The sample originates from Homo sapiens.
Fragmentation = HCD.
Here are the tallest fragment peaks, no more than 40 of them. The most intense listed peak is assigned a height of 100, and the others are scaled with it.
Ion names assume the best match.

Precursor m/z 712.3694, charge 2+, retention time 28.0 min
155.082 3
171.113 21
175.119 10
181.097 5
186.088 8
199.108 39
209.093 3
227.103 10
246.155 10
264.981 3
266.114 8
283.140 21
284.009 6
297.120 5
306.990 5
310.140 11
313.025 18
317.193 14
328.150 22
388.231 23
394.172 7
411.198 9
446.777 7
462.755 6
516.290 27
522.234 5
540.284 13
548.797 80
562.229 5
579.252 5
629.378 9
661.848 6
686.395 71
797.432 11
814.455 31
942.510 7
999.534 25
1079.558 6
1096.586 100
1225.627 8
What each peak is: 175.119 y1, 246.155 y2, 317.193 y3, 388.231 y4, 516.290 y5, 629.378 y6, 686.395 y7, 814.455 y8, 942.510 y9, 999.534 y10, 1096.586 y11, 548.797 y11++, 1225.627 y12, 661.848 y13++, 199.108 b2, 328.150 b3, 797.432 y8-NH3, 1079.558 y11-NH3, 540.284 y11-NH3++, 181.097 b2-H2O, 310.140 b3-H2O, 171.113 a2, 155.082 int(PG), 186.088 int(GQ), 209.093 int(PE-H2O), 227.103 int(PE), 283.140 int(PGQ), 411.198 int(PGQQ)
Assignment: TPEPGQQGLQAAAR (prob. 0.99)
PTMs: none; Formula: C59H98N20O21; Calculated mass: 1422.7215 Da; Precursor error: +1.9 ppm; Bond coverage: 13 of 13; Protein: Protein PIMREG (PIMREG, Q9BSJ6); Measured neutral mass: 1422.724 Da; Order not shown by the fragments: none